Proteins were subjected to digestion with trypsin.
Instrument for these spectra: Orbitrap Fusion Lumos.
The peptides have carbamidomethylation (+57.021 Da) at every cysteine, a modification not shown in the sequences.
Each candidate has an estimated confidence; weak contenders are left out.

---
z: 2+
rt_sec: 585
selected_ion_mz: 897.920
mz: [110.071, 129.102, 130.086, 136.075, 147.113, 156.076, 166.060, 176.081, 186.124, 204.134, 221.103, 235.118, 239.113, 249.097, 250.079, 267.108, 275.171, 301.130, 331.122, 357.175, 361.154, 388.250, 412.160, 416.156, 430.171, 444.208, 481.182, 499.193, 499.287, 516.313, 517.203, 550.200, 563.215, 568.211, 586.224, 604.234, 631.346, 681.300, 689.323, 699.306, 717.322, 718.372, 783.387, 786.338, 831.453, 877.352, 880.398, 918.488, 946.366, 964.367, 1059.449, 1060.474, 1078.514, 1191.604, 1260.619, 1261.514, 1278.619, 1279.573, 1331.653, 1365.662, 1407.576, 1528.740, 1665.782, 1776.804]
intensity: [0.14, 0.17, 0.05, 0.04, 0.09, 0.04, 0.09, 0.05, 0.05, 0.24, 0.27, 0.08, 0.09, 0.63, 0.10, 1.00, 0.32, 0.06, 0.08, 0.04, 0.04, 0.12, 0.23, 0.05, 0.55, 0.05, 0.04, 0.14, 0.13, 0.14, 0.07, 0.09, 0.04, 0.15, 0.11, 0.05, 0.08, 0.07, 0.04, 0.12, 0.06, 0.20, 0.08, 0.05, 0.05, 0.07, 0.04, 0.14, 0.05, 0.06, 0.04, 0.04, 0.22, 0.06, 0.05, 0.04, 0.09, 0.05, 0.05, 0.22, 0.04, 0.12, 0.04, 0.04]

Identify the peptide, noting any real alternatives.
EHYSSLCSLSDQLAGK (confidence 0.99)

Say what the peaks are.
147.113 -> y1, 204.134 -> y2, 275.171 -> y3, 388.250 -> y4, 516.313 -> y5, 631.346 -> y6, 718.372 -> y7, 831.453 -> y8, 918.488 -> y9, 1078.514 -> y10, 1191.604 -> y11, 1278.619 -> y12, 1365.662 -> y13, 1528.740 -> y14, 1665.782 -> y15, 267.108 -> b2, 430.171 -> b3, 517.203 -> b4, 604.234 -> b5, 717.322 -> b6, 877.352 -> b7, 964.367 -> b8, 1407.576 -> b12, 129.102 -> y1-18, 130.086 -> y1-17, 186.124 -> y2-18, 499.287 -> y5-17, 1260.619 -> y12-18, 249.097 -> b2-18, 412.160 -> b3-18, 499.193 -> b4-18, 586.224 -> b5-18, 699.306 -> b6-18, 946.366 -> b8-18, 1059.449 -> b9-18, 1261.514 -> b11-18, 239.113 -> a2, 689.323 -> a6, 301.130 -> HY internal, 331.122 -> SDQ internal, 357.175 -> DQL internal, 361.154 -> SLC internal, 444.208 -> LSDQ internal, 110.071 -> imm. H, 136.075 -> imm. Y

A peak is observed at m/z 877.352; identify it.
You are looking at b7 at m/z 877.352, which corresponds to the first 7 residues (EHYSSLC), charge 1+.